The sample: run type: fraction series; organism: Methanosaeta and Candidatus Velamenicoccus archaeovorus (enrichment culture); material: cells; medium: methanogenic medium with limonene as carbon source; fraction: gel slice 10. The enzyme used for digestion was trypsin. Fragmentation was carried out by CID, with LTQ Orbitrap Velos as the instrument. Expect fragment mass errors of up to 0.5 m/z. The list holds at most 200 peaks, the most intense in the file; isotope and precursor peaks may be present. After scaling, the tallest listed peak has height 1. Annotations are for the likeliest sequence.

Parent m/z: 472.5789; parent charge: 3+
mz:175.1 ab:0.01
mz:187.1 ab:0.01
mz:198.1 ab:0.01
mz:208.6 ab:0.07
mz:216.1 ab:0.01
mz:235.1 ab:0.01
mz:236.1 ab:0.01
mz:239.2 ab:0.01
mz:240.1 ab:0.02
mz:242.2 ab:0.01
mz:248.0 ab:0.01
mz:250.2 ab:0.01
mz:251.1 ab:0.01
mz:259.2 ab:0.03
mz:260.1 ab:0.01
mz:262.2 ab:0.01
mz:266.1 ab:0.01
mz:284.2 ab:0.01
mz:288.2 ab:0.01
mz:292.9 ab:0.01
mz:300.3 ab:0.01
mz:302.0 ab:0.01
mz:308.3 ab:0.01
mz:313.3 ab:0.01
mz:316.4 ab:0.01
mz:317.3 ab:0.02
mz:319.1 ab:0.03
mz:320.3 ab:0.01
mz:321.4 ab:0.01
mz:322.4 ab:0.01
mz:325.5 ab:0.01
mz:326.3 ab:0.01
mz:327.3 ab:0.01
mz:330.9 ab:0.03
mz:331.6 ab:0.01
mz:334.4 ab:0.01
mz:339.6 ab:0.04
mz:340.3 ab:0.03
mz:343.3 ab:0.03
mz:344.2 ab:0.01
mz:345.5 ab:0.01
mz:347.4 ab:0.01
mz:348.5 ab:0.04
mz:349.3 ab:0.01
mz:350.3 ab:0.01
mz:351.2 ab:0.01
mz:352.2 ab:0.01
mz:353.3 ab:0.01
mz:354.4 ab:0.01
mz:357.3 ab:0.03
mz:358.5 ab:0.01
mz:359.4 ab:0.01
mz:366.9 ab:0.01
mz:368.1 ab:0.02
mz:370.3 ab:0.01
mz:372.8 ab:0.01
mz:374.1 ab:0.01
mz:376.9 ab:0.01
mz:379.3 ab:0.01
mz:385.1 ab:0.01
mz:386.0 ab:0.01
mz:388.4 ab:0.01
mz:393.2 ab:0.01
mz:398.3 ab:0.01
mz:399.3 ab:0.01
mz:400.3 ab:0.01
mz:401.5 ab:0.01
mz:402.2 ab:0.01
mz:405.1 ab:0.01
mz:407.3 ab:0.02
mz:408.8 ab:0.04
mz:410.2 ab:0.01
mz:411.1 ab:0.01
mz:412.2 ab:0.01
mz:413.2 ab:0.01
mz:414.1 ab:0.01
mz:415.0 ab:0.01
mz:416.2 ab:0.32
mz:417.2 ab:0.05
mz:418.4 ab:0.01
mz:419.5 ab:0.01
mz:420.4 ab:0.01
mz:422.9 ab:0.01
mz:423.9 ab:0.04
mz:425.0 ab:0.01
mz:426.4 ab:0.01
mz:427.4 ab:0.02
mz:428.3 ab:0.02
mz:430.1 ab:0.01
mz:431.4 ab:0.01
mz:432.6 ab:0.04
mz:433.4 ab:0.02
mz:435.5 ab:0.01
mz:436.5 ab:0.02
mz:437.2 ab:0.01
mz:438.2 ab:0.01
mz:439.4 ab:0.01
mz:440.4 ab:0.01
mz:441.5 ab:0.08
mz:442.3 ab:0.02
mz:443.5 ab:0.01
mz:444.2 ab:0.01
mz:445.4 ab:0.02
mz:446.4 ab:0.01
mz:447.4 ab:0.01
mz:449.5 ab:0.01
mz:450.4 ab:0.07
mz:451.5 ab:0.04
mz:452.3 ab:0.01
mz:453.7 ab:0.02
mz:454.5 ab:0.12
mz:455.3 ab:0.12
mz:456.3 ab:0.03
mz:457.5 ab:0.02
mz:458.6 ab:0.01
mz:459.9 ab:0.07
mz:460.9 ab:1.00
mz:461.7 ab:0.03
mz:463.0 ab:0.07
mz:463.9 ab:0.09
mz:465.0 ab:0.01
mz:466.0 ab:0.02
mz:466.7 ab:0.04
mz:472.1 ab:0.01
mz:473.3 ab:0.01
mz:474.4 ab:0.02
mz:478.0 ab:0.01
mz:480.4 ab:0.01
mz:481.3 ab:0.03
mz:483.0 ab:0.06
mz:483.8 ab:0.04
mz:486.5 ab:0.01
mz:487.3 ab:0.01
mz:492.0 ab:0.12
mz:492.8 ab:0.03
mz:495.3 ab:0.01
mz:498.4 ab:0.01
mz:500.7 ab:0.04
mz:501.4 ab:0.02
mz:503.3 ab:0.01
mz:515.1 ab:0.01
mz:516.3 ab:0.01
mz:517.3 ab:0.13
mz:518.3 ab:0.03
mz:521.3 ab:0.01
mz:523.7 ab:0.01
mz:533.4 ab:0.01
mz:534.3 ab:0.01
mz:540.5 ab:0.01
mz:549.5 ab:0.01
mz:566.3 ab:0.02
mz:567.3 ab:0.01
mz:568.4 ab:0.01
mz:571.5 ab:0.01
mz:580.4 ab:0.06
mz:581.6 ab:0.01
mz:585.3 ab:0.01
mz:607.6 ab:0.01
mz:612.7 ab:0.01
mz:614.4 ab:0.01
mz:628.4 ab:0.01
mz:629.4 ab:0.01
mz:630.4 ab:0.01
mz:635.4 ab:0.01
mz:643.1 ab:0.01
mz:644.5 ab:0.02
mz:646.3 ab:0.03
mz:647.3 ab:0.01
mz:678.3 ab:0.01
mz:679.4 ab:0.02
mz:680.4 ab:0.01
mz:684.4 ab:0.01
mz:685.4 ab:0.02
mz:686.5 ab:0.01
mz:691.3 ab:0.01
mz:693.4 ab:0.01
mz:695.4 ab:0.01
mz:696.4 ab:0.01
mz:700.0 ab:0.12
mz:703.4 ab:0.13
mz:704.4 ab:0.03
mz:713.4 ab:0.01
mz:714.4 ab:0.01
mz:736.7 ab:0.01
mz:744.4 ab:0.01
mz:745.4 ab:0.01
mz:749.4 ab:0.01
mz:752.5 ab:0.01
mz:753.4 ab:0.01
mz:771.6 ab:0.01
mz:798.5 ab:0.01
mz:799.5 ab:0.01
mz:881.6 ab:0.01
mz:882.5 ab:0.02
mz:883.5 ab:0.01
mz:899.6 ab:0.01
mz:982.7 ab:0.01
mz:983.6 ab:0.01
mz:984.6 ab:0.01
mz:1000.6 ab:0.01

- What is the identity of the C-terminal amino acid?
  It is arginine (R).

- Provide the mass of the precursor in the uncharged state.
  With 1.00728 as the proton mass, (m/z − 1.00728) × 3 = 1414.715 Da.

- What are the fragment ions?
  208.6 → y4++
259.2 → y5++
319.1 → y3+
357.3 → b6++
416.2 → y4+
417.2 → y4+ 13C
441.5 → b8-H2O++
450.4 → b8++
459.9 → y9++
481.3 → b4-NH3+
492.0 → b9-H2O++
500.7 → b9++
517.3 → y5+
518.3 → y5+ 13C
580.4 → y11++
646.3 → y6+
647.3 → y6+ 13C
703.4 → y7+
704.4 → y7+ 13C

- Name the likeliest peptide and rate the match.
  QKLQSQGETPGSR
Match probability: 99%

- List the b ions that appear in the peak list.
  b6, b8 and b9.

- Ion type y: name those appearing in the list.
  y3, y4, y5, y6, y7, y9 and y11.